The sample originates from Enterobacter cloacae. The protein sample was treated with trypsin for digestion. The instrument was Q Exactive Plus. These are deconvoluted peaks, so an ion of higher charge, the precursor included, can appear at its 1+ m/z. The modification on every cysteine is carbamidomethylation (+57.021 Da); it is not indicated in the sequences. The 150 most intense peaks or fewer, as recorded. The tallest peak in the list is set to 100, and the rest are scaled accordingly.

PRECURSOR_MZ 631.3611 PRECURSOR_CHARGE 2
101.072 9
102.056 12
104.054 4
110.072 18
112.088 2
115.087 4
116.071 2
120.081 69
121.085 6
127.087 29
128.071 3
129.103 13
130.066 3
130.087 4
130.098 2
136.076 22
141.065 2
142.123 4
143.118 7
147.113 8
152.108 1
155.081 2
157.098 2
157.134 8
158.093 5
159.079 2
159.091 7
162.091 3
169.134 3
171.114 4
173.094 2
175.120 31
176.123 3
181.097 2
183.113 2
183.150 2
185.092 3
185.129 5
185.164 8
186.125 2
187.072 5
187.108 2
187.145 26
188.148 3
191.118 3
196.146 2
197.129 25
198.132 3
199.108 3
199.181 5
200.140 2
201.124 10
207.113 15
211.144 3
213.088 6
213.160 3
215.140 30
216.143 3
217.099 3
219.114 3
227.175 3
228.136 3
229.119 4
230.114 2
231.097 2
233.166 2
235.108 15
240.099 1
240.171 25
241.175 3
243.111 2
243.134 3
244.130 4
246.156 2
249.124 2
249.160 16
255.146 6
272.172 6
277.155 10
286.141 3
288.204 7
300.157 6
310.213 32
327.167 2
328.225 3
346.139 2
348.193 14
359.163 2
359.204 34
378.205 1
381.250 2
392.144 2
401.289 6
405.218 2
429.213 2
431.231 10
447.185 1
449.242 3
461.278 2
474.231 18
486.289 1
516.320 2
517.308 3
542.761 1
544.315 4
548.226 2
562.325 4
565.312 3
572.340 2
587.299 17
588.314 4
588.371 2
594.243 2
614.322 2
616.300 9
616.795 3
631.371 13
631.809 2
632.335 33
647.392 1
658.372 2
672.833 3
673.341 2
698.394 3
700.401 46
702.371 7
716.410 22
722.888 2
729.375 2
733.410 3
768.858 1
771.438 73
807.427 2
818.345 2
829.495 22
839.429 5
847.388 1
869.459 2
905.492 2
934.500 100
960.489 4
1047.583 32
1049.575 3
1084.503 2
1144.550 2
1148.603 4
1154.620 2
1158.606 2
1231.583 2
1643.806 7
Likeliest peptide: LTIYALLDSPR - very strong
Modified residues: none
Calculated mass: 1260.7078 Da
Intensity explained: 52%
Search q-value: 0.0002
Order not fixed by the main ion series: L1-T2
Annotated peaks: 112.088 is imm(R-NH3), 136.076 is imm(Y), 157.098 is int SP-CO, 157.134 is int AL-CO, 158.093 is y1-NH3, 175.120 is y1, 176.123 is y1 13C, 185.092 is int SP, 185.129 is int AL, 187.145 is a2, 188.148 is a2 13C, 197.129 is b2-H2O, 198.132 is b2-H2O 13C, 199.181 is int LL-CO, 201.124 is int LD-CO, 207.113 is int YA-CO, 215.140 is b2, 216.143 is b2 13C, 227.175 is int LL, 229.119 is int LD, 235.108 is int YA, 249.160 is int IY-CO, 255.146 is y2-NH3, 272.172 is y2, 277.155 is int IY, 310.213 is b3-H2O, 328.225 is b3, 348.193 is int IYA, 359.204 is y3, 378.205 is int TIY, 449.242 is int TIYA, 461.278 is int IYAL, 474.231 is y4, 544.315 is b5-H2O, 562.325 is b5, 700.401 is y6, 771.438 is y7, 934.500 is y8, 1047.583 is y9